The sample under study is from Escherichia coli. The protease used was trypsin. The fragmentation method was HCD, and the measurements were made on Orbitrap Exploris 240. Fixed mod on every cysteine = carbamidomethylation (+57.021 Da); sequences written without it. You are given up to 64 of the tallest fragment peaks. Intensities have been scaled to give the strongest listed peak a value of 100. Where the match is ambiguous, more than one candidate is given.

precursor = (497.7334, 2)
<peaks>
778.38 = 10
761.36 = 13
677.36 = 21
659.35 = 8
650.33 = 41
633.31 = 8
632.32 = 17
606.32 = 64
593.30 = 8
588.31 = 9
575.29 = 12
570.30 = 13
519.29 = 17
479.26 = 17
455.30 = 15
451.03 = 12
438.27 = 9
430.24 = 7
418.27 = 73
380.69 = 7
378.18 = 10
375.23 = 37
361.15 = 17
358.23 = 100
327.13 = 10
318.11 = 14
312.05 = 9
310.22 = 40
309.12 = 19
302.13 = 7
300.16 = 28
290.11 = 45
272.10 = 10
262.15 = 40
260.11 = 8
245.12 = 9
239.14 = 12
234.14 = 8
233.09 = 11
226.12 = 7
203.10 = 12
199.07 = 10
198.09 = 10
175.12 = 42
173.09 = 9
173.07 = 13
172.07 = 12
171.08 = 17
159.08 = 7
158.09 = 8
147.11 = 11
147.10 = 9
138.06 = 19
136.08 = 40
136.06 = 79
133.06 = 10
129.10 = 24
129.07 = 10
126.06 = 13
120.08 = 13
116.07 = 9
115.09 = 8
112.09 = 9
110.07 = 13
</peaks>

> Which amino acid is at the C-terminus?
R, arginine.

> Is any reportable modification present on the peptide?
Yes; dioxidation on W5.

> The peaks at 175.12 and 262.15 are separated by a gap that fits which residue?
The interval measures 87.03 and matches serine (S), residue mass 87.03.

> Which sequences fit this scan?
ESQGW[Dioxidation]LSR (probable)

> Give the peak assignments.
112.09	Imm-R-17
158.09	y1-17
175.12	y1
199.07	b2-18
245.12	y2-17
262.15	y2
327.13	b3-18
375.23	y3
380.69	y6-18^2+
575.29	y4-18
593.30	y4
632.32	y5-18
650.33	y5
761.36	y6-17
778.38	y6

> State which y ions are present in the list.
y1, y2, y3, y4, y5 and y6.

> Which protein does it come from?
TraT complement resistance protein (AU473_13805, A0AAN1ALP7), residues 98 to 105 (not unique: other genes encoding it, 1).

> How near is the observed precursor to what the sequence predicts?
By calculation the m/z is 497.7331, which means an error of +0.7 ppm.